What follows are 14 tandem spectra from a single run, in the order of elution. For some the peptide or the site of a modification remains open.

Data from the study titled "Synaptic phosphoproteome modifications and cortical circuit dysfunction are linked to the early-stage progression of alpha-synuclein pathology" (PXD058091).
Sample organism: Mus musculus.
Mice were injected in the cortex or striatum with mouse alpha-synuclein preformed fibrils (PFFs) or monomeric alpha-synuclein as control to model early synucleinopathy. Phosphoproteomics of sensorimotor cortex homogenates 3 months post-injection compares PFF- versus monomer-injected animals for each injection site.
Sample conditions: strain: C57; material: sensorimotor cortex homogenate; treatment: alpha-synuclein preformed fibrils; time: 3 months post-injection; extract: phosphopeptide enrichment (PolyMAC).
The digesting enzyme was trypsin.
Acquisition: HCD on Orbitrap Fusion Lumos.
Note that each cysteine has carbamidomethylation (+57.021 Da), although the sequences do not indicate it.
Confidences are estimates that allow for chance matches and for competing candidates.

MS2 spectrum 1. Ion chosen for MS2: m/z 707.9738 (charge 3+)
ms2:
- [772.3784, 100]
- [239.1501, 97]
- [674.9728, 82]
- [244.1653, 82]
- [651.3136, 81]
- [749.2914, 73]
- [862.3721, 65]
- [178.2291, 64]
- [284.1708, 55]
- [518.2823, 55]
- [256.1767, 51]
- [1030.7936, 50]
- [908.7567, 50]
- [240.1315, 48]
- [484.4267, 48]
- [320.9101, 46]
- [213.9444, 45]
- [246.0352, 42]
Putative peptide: VRPNS(+79.97)DLSNSTGQS(+79.97)PHHK selected as M+1 (moderate, 80%) / other (very weak, 20%)
Annotation: {"b_2-NH3": 239.1501, "b_2": 256.1767, "y_2": 284.1708, "y_4": 518.2823, "b_6-H3PO4": 651.3136, "precursor-H3PO4^3": 674.9728, "b_6": 749.2914, "y_7-H3PO4": 772.3784, "b_7": 862.3721}

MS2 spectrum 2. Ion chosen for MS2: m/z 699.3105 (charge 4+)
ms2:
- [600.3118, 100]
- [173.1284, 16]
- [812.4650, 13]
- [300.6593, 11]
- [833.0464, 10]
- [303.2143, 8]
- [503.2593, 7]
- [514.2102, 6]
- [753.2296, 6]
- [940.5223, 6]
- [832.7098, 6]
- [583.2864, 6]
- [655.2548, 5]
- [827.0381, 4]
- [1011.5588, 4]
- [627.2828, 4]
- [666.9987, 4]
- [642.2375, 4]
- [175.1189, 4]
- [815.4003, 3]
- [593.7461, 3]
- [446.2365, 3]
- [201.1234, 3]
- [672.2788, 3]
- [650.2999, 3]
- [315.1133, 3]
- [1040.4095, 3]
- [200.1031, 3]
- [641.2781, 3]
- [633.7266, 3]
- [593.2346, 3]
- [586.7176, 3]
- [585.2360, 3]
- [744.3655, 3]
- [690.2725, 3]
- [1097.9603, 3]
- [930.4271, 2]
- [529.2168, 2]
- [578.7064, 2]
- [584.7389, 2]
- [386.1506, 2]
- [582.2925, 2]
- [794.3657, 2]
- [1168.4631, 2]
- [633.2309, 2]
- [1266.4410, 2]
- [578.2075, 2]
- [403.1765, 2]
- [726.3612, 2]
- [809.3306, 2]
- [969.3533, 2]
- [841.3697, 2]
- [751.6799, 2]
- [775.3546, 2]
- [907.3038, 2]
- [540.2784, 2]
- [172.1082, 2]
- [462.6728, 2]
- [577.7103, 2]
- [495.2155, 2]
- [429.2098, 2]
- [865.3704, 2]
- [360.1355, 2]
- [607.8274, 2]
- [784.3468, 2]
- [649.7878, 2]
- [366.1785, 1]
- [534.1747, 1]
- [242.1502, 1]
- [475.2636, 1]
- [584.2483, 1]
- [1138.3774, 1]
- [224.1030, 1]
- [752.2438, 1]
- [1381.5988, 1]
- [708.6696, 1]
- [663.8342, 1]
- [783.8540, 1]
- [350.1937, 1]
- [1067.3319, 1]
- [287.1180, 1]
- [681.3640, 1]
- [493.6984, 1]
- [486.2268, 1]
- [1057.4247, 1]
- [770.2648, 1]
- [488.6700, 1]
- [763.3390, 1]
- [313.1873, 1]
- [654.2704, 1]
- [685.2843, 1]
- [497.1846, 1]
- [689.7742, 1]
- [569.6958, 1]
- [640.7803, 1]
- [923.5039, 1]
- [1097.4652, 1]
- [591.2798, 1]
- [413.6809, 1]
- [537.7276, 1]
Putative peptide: QSQTKSSRM(+15.99)ETVSNAS(+79.97)SSSNPSSPGR selected as M+1 (very weak, 10%) / QSQTKSSRM(+15.99)ETVSNASSS(+79.97)SNPSSPGR selected as M+1 (very weak, 10%) / QSQTKSSRM(+15.99)ETVSNASS(+79.97)SSNPSSPGR selected as M+1 (very weak, 10%) / QSQTKSSRM(+15.99)ETVSNASSSS(+79.97)NPSSPGR selected as M+1 (very weak, 5%) / other (moderate, 65%)
Positional isomers that this scan does not fully resolve.
Annotation for the first candidate: {"y_1": 175.1189, "y_4-NH3^2": 200.1031, "y_6^2": 300.6593, "y_5-NH3": 486.2268, "y_5": 503.2593, "y_6-NH3": 583.2864, "y_6": 600.3118, "b_20^2": 1097.4652, "b_20^2 iso1": 1097.9603}

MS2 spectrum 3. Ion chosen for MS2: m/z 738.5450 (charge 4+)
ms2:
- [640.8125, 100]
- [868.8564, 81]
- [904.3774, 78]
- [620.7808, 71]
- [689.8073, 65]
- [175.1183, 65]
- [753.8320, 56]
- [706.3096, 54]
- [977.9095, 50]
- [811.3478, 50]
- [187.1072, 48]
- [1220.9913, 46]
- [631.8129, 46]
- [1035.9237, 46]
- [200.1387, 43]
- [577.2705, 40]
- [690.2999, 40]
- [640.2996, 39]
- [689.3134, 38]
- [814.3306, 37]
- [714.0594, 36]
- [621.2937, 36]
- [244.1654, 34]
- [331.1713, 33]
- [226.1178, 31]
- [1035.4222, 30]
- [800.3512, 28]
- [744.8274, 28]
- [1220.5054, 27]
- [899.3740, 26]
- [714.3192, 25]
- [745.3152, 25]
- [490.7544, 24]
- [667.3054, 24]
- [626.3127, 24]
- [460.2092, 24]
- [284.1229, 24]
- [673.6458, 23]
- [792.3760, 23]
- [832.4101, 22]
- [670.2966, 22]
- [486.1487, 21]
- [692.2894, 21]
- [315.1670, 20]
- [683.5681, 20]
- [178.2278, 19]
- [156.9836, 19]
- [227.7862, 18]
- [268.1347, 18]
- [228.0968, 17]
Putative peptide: AKDVGS(+79.97)EN(+0.98)DFADDEHSTFEDNESRR (strong, 85%) / other (very weak, 15%)
Molecular formula: C116H172N35O54P; Explained intensity: 44%; Species: Mus musculus
Annotation: {"y_1": 175.1183, "b_2": 200.1387, "b_3": 315.1670, "y_5^2": 331.1713, "y_9^2": 577.2705, "y_10^2": 620.7808, "y_11^2": 689.3134, "precursor-H3PO4^4": 714.0594, "y_12-H2O^2": 744.8274, "y_12-NH3^2": 745.3152, "y_12^2": 753.8320, "y_13^2": 811.3478, "y_14^2": 868.8564, "b_9-H3PO4": 899.3740, "y_15^2": 904.3774, "y_16^2": 977.9095, "y_17^2": 1035.4222, "y_17^2 iso1": 1035.9237}

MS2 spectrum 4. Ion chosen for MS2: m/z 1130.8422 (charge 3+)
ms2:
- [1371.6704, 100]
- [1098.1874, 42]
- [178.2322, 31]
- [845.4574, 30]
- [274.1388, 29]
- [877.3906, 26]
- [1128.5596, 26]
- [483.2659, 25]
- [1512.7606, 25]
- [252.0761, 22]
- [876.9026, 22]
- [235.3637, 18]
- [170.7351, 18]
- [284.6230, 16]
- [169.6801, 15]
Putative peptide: ASAPRPPPAPADGADPAPVEESEARPDGEGS(+79.97)PSK selected as M+1 (weak, 40%) / ASAPRPPPAPADGADPAPVEESEARPDGEGSPS(+79.97)K selected as M+1 (very weak, 15%) / ASAPRPPPAPADGADPAPVEES(+79.97)EARPDGEGSPSK selected as M+1 (very weak, 5%) / other (weak, 40%)
Positional isomers that this scan does not fully resolve.
Annotation for the first candidate: {"b_5": 483.2659, "b_9": 845.4574, "y_17-H3PO4^2": 876.9026, "b_12": 1128.5596, "b_15": 1371.6704}

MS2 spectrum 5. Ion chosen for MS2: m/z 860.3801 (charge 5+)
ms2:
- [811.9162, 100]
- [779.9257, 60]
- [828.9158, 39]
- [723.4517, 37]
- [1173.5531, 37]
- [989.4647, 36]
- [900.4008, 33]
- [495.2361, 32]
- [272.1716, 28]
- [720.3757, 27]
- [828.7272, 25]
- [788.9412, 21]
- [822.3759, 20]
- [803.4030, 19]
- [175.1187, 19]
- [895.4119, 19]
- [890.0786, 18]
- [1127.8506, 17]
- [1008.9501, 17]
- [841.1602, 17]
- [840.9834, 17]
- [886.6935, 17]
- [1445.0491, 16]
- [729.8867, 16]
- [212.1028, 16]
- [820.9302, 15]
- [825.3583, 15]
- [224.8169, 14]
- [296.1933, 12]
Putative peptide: NPGSTNHIPFHEDS(+79.97)PCGSQNSSEHSVIKPSPGDSSGNLSR selected as M+1 (very weak, 25%) / NPGS(+79.97)TNHIPFHEDSPCGSQNSSEHSVIKPSPGDSSGNLSR selected as M+1 (very weak, 10%) / NPGSTNHIPFHEDSPCGSQNSSEHS(+79.97)VIKPSPGDSSGNLSR selected as M+1 (very weak, 5%) / NPGSTNHIPFHEDSPCGSQNSS(+79.97)EHSVIKPSPGDSSGNLSR selected as M+1 (very weak, 5%) / other (weak, 55%)
Positional isomers that this scan does not fully resolve.
Annotation for the first candidate: {"y_1": 175.1187, "b_2": 212.1028, "y_10^2": 495.2361, "y_26^3": 895.4119, "y_10": 989.4647, "y_12": 1173.5531}

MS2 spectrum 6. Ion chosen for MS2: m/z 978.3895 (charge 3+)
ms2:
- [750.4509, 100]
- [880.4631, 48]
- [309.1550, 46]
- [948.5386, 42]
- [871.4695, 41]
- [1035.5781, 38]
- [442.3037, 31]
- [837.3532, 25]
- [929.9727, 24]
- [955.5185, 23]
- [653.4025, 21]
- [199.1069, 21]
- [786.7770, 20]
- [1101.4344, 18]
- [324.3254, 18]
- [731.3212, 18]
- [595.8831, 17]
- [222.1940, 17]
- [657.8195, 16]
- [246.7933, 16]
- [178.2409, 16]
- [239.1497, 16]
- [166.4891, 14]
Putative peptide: QKS(+79.97)NS(+79.97)QCDS(+79.97)HDEEISPTPPNPVVK (very weak, 30%) / QKS(+79.97)NSQCDS(+79.97)HDEEIS(+79.97)PTPPNPVVK (very weak, 5%) / QKSNS(+79.97)QCDS(+79.97)HDEEIS(+79.97)PTPPNPVVK (very weak, 5%) / QKS(+79.97)NS(+79.97)QCDSHDEEIS(+79.97)PTPPNPVVK (very weak, 5%) / other (weak, 55%)
Positional isomers that this scan does not fully resolve.
Annotation for the first candidate: {"b_2-H2O": 239.1497, "internal PPN": 309.1550, "y_4": 442.3037, "y_6": 653.4025, "y_7": 750.4509, "y_9": 948.5386, "y_10": 1035.5781}

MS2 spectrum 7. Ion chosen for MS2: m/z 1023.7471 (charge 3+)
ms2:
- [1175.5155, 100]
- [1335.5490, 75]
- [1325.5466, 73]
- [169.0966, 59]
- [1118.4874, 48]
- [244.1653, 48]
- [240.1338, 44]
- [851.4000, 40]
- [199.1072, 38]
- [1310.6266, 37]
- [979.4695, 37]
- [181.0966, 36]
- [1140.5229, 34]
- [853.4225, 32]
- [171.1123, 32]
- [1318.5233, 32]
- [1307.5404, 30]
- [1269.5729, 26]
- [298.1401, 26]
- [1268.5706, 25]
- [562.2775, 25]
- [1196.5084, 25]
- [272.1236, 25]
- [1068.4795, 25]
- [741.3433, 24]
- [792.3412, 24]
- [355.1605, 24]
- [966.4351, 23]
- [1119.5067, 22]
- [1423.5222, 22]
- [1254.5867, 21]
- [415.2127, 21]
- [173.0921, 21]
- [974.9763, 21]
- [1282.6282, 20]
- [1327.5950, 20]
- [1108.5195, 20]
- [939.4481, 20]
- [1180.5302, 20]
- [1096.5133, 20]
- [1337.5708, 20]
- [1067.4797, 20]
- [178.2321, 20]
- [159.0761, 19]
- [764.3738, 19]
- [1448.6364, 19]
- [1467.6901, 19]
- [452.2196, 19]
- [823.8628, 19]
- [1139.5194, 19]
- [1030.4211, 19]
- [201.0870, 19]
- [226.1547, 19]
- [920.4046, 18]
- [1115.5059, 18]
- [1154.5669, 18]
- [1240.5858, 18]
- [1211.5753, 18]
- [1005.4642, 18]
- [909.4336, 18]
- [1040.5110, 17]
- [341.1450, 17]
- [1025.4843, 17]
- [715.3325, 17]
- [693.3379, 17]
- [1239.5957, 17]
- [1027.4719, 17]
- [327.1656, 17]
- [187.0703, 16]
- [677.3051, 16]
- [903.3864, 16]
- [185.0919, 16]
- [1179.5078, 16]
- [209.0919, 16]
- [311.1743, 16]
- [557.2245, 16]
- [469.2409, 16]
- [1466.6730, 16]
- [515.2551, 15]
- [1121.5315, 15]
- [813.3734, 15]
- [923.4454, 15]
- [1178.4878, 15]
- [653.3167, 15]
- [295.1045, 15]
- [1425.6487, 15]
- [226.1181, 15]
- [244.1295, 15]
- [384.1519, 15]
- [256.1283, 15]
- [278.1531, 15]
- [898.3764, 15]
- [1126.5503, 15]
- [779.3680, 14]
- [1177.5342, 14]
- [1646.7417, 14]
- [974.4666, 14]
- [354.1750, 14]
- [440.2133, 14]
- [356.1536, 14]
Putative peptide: KPENPSES(+79.97)DTEEPTICGPTQDDFHMK (weak, 50%) / KPENPS(+79.97)ESDTEEPTICGPTQDDFHMK (very weak, 30%) / KPENPSESDT(+79.97)EEPTICGPTQDDFHMK (very weak, 15%)
Positional isomers that this scan does not fully resolve.
Species: Mus musculus
Annotation for the first candidate: {"b_3-H2O^2": 169.0966, "b_4-H2O^2": 226.1181, "b_2": 226.1547, "internal GPT": 256.1283, "y_2": 278.1531, "b_6^2": 327.1656, "internal PEN": 341.1450, "y_3": 415.2127, "b_4-NH3": 452.2196, "b_4": 469.2409, "y_4": 562.2775, "b_6": 653.3167, "y_5": 677.3051, "y_6": 792.3412, "y_14^2": 823.8628, "b_8-H3PO4": 851.4000, "y_7": 920.4046, "b_9-H3PO4": 966.4351, "b_10-H3PO4": 1067.4797, "b_10-H3PO4 iso1": 1068.4795, "y_9": 1118.4874, "y_10": 1175.5155, "b_11-H3PO4": 1196.5084, "y_11-NH3": 1318.5233, "b_12-H3PO4": 1325.5466, "y_11": 1335.5490, "b_12": 1423.5222, "y_12": 1448.6364, "y_14": 1646.7417}

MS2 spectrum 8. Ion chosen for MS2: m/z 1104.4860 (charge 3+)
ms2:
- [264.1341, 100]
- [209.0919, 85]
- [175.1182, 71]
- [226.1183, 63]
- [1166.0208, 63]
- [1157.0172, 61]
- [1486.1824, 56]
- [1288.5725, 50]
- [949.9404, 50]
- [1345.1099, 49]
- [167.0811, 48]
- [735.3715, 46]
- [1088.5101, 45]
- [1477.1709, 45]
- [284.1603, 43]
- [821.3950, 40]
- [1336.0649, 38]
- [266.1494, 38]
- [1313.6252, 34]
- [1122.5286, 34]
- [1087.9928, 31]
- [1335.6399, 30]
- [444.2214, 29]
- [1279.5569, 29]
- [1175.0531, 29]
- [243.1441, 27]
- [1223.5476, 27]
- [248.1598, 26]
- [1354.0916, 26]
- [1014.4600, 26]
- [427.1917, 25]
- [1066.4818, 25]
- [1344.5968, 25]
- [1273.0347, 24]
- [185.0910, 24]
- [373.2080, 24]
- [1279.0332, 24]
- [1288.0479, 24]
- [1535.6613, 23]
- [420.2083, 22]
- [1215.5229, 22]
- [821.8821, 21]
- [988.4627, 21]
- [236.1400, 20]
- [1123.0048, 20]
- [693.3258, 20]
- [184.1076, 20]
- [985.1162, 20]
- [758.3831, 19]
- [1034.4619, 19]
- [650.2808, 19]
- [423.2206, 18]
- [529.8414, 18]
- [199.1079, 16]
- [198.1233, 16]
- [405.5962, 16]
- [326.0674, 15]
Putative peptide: NKPSVLEDSS(+79.97)FEGAEGDRPEVTESINPGDR (moderate, 65%) / NKPSVLEDS(+79.97)SFEGAEGDRPEVTESINPGDR (very weak, 35%)
Positional isomers that this scan does not fully resolve.
Species: Mus musculus
Annotation for the first candidate: {"y_1": 175.1182, "b_2-NH3": 226.1183, "b_2": 243.1441, "internal PSV-H2O": 266.1494, "internal PSV": 284.1603, "y_4-NH3": 427.1917, "y_4": 444.2214, "y_13^2": 735.3715, "y_7": 758.3831, "y_15^2": 821.3950, "y_18^2": 949.9404, "y_9": 988.4627, "y_19^2": 1014.4600, "y_29^3": 1066.4818, "y_20^2": 1087.9928, "y_22-H3PO4^2": 1166.0208, "y_23-H3PO4^2": 1223.5476, "y_24-H3PO4^2": 1288.0479, "y_12": 1313.6252, "y_25-H3PO4^2": 1344.5968, "y_25-H3PO4^2 iso1": 1345.1099, "y_28-H3PO4^2": 1486.1824}

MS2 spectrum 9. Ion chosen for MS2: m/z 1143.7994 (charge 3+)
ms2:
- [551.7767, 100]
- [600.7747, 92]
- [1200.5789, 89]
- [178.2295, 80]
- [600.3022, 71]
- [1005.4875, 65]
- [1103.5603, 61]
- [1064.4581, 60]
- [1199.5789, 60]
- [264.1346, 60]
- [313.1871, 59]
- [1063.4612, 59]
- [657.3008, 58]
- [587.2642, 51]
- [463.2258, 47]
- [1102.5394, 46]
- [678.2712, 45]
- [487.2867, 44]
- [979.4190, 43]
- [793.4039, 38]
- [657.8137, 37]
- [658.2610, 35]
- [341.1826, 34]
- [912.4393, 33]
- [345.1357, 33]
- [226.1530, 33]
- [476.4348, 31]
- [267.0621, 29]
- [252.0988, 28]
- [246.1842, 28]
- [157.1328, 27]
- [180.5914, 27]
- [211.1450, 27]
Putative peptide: AIQAGCS(+79.97)QEEDSVSLQS(+79.97)LS(+79.97)PPPSTGSLSNSR (very weak, 10%) / AIQAGCSQEEDS(+79.97)VSLQS(+79.97)LS(+79.97)PPPSTGSLSNSR (very weak, 10%) / AIQAGCSQEEDSVS(+79.97)LQS(+79.97)LS(+79.97)PPPSTGSLSNSR (very weak, 10%) / AIQAGCS(+79.97)QEEDSVS(+79.97)LQSLS(+79.97)PPPSTGSLSNSR (very weak, 5%) / other (moderate, 65%)
Positional isomers that this scan does not fully resolve.
Annotation for the first candidate: {"a_2": 157.1328, "b_3": 313.1871, "y_4": 463.2258, "y_11^2": 551.7767, "y_12^2": 600.3022, "y_18-NH3^2": 979.4190, "y_10": 1005.4875, "y_11": 1102.5394, "y_12": 1199.5789}

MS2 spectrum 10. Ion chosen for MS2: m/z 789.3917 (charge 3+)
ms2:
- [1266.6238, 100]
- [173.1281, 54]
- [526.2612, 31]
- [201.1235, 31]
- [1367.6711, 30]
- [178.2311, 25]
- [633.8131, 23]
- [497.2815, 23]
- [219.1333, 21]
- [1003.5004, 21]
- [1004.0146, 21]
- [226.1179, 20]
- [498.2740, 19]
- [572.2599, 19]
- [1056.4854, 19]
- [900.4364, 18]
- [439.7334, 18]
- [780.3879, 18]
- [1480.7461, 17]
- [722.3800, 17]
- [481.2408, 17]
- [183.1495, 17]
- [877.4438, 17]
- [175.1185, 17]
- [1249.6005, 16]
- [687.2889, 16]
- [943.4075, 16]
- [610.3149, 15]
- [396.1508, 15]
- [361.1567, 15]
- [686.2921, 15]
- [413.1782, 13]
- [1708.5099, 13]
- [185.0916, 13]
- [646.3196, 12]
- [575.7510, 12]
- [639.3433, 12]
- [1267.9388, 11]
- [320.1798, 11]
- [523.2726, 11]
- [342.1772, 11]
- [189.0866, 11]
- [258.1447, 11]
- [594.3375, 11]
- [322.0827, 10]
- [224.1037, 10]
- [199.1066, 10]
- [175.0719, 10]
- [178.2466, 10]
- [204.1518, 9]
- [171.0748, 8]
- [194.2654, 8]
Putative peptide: SLCPSGGNILTPLLQQDCHQK (strong, 90%)
Molecular formula: C99H164N30O33S2; Explained intensity: 49%; Species: Mus musculus
Annotation: {"a_2": 173.1281, "internal PS": 185.0916, "internal TP": 199.1066, "b_2": 201.1235, "y_2-NH3": 258.1447, "internal GGNI": 342.1772, "b_3": 361.1567, "internal PSGGN": 413.1782, "internal PSGGNI": 526.2612, "y_4": 572.2599, "y_10^2": 633.8131, "y_5": 687.2889, "y_7": 943.4075, "y_18^2": 1003.5004, "y_8": 1056.4854, "y_10-NH3": 1249.6005, "y_10": 1266.6238, "y_11": 1367.6711, "y_12": 1480.7461}

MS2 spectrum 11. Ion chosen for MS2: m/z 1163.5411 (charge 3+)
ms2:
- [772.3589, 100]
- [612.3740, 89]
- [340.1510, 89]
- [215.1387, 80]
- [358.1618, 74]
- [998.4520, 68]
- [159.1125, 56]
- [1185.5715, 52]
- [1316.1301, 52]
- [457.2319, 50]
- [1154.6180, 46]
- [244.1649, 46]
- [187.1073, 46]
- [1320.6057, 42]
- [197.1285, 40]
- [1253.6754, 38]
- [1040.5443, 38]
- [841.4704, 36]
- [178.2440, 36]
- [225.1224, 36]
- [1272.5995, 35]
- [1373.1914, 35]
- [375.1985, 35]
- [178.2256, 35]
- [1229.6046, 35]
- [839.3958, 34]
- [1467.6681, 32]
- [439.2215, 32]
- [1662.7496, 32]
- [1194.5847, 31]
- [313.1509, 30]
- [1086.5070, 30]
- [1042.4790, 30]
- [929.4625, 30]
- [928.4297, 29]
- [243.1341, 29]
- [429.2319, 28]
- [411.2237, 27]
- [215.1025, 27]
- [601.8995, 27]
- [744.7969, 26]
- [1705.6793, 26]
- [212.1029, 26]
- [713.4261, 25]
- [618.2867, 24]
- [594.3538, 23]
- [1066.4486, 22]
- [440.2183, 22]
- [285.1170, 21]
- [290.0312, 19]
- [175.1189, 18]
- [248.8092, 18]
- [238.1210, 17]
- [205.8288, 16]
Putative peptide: SVSGASTGLSSSPLSSPRSPVFSFS(+79.97)PEPGAGDEAR selected as M+1 (very weak, 20%) / SVSGASTGLSSSPLSSPRS(+79.97)PVFSFSPEPGAGDEAR selected as M+1 (very weak, 10%) / SVSGASTGLSSS(+79.97)PLSSPRSPVFSFSPEPGAGDEAR selected as M+1 (very weak, 5%) / SVSGASTGLSSSPLSSPRSPVFS(+79.97)FSPEPGAGDEAR selected as M+1 (very weak, 5%) / other (weak, 60%)
Positional isomers that this scan does not fully resolve.
Annotation for the first candidate: {"a_2": 159.1125, "y_1": 175.1189, "b_2": 187.1073, "b_4-H2O": 313.1509, "y_3": 375.1985, "y_6": 618.2867, "y_8": 772.3589, "y_10": 998.4520}

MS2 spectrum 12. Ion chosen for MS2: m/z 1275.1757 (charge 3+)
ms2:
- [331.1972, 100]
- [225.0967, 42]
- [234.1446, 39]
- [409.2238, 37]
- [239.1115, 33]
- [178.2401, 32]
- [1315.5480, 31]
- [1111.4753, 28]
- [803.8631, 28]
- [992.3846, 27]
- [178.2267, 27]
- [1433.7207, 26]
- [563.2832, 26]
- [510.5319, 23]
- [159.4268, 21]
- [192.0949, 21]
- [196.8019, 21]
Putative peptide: THAVSVS(+79.97)DEIS(+79.97)GDETDDYAEIIDEEDTYTMPSK selected as M+1 (very weak, 10%) / THAVS(+79.97)VSDEIS(+79.97)GDETDDYAEIIDEEDTYTMPSK selected as M+1 (very weak, 5%) / THAVS(+79.97)VS(+79.97)DEISGDETDDYAEIIDEEDTYTMPSK selected as M+1 (very weak, 5%) / THAVSVS(+79.97)DEISGDET(+79.97)DDYAEIIDEEDTYTMPSK selected as M+1 (very weak, 5%) / other (moderate, 75%)
Positional isomers that this scan does not fully resolve.
Annotation for the first candidate: {"y_2": 234.1446, "b_2": 239.1115, "y_3": 331.1972, "b_4": 409.2238, "y_5": 563.2832, "b_18-H3PO4^2": 992.3846, "y_11": 1315.5480}

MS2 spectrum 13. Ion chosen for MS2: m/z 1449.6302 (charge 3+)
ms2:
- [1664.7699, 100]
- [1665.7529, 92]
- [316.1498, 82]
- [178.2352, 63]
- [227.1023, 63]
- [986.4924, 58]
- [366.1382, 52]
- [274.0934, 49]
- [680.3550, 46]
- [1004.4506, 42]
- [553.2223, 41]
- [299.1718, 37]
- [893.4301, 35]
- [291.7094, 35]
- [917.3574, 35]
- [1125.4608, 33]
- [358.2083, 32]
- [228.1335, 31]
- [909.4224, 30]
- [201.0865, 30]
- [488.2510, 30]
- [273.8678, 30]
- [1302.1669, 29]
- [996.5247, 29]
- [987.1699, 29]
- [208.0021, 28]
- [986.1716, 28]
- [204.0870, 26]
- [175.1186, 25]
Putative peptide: LNAMLHIDS(+79.97)DEEDHEFQQDLGYPSSLEEEGGLIMCSR selected as M+2 (weak, 50%) / LNAMLHIDSDEEDHEFQQDLGY(+79.97)PSSLEEEGGLIMCSR selected as M+2 (very weak, 10%) / other (weak, 40%)
Positional isomers that this scan does not fully resolve.
Annotation for the first candidate: {"y_1": 175.1186, "b_2": 228.1335, "b_3": 299.1718, "y_4": 553.2223, "b_6": 680.3550, "y_8": 893.4301, "y_9-H2O": 1004.4506, "b_19-H3PO4^2": 1125.4608, "y_15": 1664.7699}

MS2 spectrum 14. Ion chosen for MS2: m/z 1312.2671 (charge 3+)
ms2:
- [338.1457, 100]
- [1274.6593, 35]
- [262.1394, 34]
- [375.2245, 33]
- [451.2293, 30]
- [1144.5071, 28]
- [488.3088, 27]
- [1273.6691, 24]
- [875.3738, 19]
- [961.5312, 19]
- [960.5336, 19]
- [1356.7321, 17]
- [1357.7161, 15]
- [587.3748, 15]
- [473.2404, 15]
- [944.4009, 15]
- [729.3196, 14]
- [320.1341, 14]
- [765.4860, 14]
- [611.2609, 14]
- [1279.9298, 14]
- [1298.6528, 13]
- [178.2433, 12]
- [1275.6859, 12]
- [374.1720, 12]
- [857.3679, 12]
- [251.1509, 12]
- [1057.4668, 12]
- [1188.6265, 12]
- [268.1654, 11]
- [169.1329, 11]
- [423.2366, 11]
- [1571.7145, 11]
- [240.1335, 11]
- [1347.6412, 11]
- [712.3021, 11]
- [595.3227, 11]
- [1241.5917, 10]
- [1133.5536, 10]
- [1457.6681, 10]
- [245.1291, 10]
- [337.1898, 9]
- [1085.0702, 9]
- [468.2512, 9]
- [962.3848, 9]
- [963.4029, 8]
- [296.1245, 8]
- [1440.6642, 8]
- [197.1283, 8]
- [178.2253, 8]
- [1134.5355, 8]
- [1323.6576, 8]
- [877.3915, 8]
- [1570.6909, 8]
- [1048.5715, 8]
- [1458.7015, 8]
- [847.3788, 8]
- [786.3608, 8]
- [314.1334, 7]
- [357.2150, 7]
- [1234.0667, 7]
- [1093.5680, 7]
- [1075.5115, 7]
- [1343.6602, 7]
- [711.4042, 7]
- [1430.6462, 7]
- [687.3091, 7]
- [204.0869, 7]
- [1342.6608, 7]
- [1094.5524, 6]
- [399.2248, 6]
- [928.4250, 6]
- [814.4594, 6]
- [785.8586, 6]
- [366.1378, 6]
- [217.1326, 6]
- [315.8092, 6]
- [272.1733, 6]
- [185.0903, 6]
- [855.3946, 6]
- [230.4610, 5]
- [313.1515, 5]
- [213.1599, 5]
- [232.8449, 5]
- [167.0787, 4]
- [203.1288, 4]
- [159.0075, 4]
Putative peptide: AEHICTYSLS(+79.97)PSELPVASVEKDS(+79.97)PESPFEVIIDK selected as M+1 (weak, 40%) / AEHICTYS(+79.97)LSPSELPVASVEKDS(+79.97)PESPFEVIIDK selected as M+1 (very weak, 25%) / AEHICTYSLSPS(+79.97)ELPVASVEKDS(+79.97)PESPFEVIIDK selected as M+1 (very weak, 5%) / other (very weak, 30%)
Positional isomers that this scan does not fully resolve.
Annotation for the first candidate: {"internal PV-CO": 169.1329, "internal PS": 185.0903, "internal PV": 197.1283, "internal VI": 213.1599, "internal PF-CO": 217.1326, "internal PF": 245.1291, "internal HI": 251.1509, "y_2": 262.1394, "internal PVA": 268.1654, "internal PSE-H2O": 296.1245, "internal PSE": 314.1334, "b_3-H2O": 320.1341, "b_3": 338.1457, "y_3-H2O": 357.2150, "internal PFE": 374.1720, "y_3": 375.2245, "y_7-H2O^2": 423.2366, "b_4": 451.2293, "internal PFEV": 473.2404, "y_4": 488.3088, "y_5": 587.3748, "b_5": 611.2609, "b_6": 712.3021, "b_13-H3PO4^2": 729.3196, "b_14-H3PO4^2": 785.8586, "b_14-H3PO4^2 iso1": 786.3608, "a_7": 847.3788, "b_7-H2O": 857.3679, "b_7": 875.3738, "b_8-H2O": 944.4009, "y_8": 960.5336, "y_8 iso1": 961.5312, "b_9-H2O": 1057.4668, "y_20^2": 1133.5536, "b_10-H3PO4": 1144.5071, "y_11": 1273.6691, "y_12": 1440.6642}